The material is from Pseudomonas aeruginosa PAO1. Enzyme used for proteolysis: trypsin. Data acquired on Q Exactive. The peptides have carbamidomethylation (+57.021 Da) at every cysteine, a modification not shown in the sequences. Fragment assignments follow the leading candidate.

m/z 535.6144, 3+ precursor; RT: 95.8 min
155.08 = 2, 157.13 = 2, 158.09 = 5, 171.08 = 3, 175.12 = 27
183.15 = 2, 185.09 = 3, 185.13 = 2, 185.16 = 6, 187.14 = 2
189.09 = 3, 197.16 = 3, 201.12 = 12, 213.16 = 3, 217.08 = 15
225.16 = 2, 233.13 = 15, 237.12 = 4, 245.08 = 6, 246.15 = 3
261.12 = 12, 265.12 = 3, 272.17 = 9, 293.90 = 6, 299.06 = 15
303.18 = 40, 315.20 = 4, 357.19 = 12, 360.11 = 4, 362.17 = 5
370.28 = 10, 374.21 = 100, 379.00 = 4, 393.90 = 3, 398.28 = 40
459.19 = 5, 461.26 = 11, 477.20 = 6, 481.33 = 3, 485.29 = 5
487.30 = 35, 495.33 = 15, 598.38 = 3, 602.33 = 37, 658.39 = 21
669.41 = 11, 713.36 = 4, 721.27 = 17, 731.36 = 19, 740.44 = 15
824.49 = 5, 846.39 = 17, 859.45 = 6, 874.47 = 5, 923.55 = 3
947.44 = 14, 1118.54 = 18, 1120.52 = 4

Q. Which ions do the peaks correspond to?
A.
y1+ 175.12
y2+ 246.15
y3+ 303.18
y4+ 374.21
y5+ 487.30
y6+ 602.33
y7+ 731.36
y8+ 846.39
y9+ 947.44
b4+ 398.28
b5+ 495.33
b6+ 658.39
b8+ 874.47
b10+ 1118.54
y1-NH3+ 158.09
y4-NH3+ 357.19
y7-H2O+ 713.36
b2-NH3+ 225.16
a4+ 370.28
internal-IA-CO 157.13
internal-IA 185.13
internal-TD-CO 189.09
internal-TD 217.08
internal-PY-CO 233.13
internal-YT-CO 237.12
internal-DE 245.08
internal-PY 261.12
internal-YT 265.12
internal-PYT 362.17
internal-PYTD 477.20
internal-PYTDED 721.27

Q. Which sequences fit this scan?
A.
- KLGVPYTDEDIAGAR (prob. 99%)

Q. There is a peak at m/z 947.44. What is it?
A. For m/z 947.44, the assignment is y9+: the last 9 residues (TDEDIAGAR), charge 1+.

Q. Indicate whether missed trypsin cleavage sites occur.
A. 1 in total, after K1.

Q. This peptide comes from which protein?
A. Cytochrome c oxidase, cbb3-type, CcoO subunit (ccoO1, Q9I3G4), residues 162 to 176.